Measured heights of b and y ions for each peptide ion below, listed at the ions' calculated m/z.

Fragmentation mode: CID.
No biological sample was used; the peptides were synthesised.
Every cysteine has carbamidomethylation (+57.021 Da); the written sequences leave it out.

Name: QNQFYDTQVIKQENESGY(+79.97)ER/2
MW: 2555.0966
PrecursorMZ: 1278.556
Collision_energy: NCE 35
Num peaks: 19
604.213 40 y4+
691.245 150 y5+
796.326 30 b6+
820.287 20 y6+
880.896 999 y14++
934.330 150 y7+
938.410 70 y15++
1019.941 110 y16++
1063.373 50 y8+
1093.475 70 y17++
1157.505 20 y18++
1191.431 40 y9+
1214.526 90 y19++
1319.526 200 y10+
1432.610 140 y11+
1531.679 80 y12+
1659.737 20 y13+
1760.785 200 y14+
1875.812 30 y15+

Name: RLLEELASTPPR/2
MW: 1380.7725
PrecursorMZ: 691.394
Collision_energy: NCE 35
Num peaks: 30
270.192 42 b2+
272.172 42 y2+
369.224 479 y3+
371.216 62 y7++
377.727 42 b6++
383.277 83 b3+
413.245 83 b7++
435.738 42 y8++
456.761 62 b8++
470.272 166 y4+
500.259 62 y9++
507.285 62 b9++
512.319 645 b4+
555.811 42 b10++
556.801 42 y10++
557.304 270 y5+
604.338 62 b11++
613.343 270 y11++
628.341 416 y6+
641.362 812 b5+
741.425 812 y7+
754.446 125 b6+
825.483 270 b7+
870.468 916 y8+
912.515 250 b8+
999.511 229 y9+
1013.563 999 b9+
1112.595 333 y10+
1207.668 125 b11+
1225.679 562 y11+

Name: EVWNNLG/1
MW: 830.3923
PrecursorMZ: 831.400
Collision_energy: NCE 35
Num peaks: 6
415.198 50 b3+
417.209 40 y4+
529.241 60 b4+
603.289 210 y5+
643.283 200 b5+
756.367 999 b6+

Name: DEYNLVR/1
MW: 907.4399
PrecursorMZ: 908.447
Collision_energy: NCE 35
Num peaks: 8
387.271 20 y3+
408.140 20 b3+
501.314 20 y4+
522.183 40 b4+
635.267 130 b5+
664.378 569 y5+
734.336 20 b6+
793.420 999 y6+

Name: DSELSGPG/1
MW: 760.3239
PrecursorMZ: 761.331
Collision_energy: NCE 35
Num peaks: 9
317.146 150 y4+
332.109 50 b3+
430.230 150 y5+
445.193 160 b4+
532.225 500 b5+
559.272 30 y6+
589.246 999 b6+
646.304 20 y7+
686.299 70 b7+

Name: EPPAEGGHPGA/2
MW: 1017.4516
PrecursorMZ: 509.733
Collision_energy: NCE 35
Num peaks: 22
147.076 20 y2+
227.103 20 b2+
244.129 170 y3+
312.640 50 y7++
324.155 20 b3+
381.188 60 y4+
388.172 110 b8++
395.193 20 b4+
396.685 959 y9++
436.698 190 b9++
438.210 140 y5+
445.212 110 y10++
465.209 30 b10++
495.231 999 y6+
524.235 10 b5+
581.257 20 b6+
624.274 120 y7+
695.311 30 y8+
775.337 50 b8+
792.363 110 y9+
872.390 70 b9+
889.416 10 y10+

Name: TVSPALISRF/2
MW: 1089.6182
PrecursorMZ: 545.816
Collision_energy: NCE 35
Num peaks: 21
166.086 20 y1+
201.123 270 b2+
288.155 200 b3+
322.187 60 y2+
353.716 10 y6++
385.208 20 b4+
402.242 240 y7++
409.219 300 y3+
445.758 999 y8++
456.245 70 b5+
463.277 410 b9++
495.293 20 y9++
522.303 220 y4+
569.329 70 b6+
635.388 100 y5+
682.413 120 b7+
706.425 40 y6+
769.445 20 b8+
803.477 529 y7+
890.509 999 y8+
925.547 70 b9+

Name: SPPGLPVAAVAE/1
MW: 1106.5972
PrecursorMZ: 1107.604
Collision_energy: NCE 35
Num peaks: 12
339.166 40 b4+
452.250 20 b5+
648.372 120 b7+
656.361 360 y7+
719.409 140 b8+
769.445 10 y8+
790.446 260 b9+
826.467 10 y9+
889.514 999 b10+
923.520 380 y10+
960.551 519 b11+
1020.572 80 y11+

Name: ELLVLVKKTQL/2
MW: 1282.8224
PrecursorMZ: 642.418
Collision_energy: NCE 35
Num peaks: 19
243.134 50 b2+
356.218 60 b3+
361.208 10 y3+
398.271 40 b7++
455.286 100 b4+
464.813 140 y8++
489.303 70 y4+
521.355 120 y9++
568.370 260 b5+
576.871 999 b10++
577.897 20 y10++
617.398 80 y5+
667.439 40 b6+
716.466 70 y6+
829.551 120 y7+
923.629 10 b8+
928.619 40 y8+
1024.677 20 b9+
1041.703 20 y9+

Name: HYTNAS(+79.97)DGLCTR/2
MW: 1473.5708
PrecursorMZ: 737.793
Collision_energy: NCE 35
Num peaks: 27
276.167 40 y2+
301.130 999 b2+
377.631 20 b6++
402.177 170 b3+
435.145 30 b7++
436.197 210 y3+
444.668 60 y7++
463.656 80 b8++
480.186 50 y8++
516.220 130 b4+
520.198 100 b9++
537.208 80 y9++
549.281 350 y4+
587.257 220 b5+
606.303 799 y5+
650.737 10 b11++
669.263 160 y11++
721.330 539 y6+
869.283 330 b7+
888.328 140 y7+
926.304 20 b8+
959.365 90 y8+
1039.388 70 b9+
1073.408 140 y9+
1174.456 539 y10+
1199.419 20 b10+
1300.466 30 b11+

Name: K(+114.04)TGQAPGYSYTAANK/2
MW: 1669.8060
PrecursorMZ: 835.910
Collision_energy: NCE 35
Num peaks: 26
261.156 20 y2+
332.193 30 y3+
344.193 50 b2+
401.214 20 b3+
403.230 40 y4+
504.278 50 y5+
529.273 80 b4+
600.310 370 b5+
667.341 50 y6+
697.363 20 b6+
705.836 10 b13++
754.384 140 b7+
762.857 20 b14++
917.436 100 y8+
974.458 40 y9+
1004.480 30 b9+
1071.510 999 y10+
1142.548 280 y11+
1167.543 40 b10+
1268.591 40 b11+
1270.606 20 y12+
1327.628 210 y13+
1339.628 40 b12+
1410.665 50 b13+
1428.675 20 y14+
1524.708 20 b14+

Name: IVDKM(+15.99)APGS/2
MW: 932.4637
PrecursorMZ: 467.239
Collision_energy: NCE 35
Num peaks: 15
213.160 290 b2+
260.124 250 y3+
328.187 50 b3+
331.161 20 y4+
361.163 10 y7++
386.207 70 b7++
410.697 110 y8++
414.718 110 b8++
456.282 220 b4+
603.317 20 b5+
606.292 90 y6+
674.354 360 b6+
721.319 999 y7+
820.387 50 y8+
828.428 20 b8+

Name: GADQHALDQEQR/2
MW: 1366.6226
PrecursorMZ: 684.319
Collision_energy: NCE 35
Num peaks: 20
244.093 60 b3+
303.178 240 y2+
372.151 20 b4+
432.220 90 y3+
498.746 240 y8++
509.210 310 b5+
560.279 799 y4+
562.776 150 y9++
580.247 360 b6+
620.289 210 y10++
655.808 30 y11++
675.306 999 y5+
693.331 140 b7+
788.390 659 y6+
808.358 589 b8+
859.427 879 y7+
936.417 70 b9+
996.486 350 y8+
1065.460 190 b10+
1193.518 70 b11+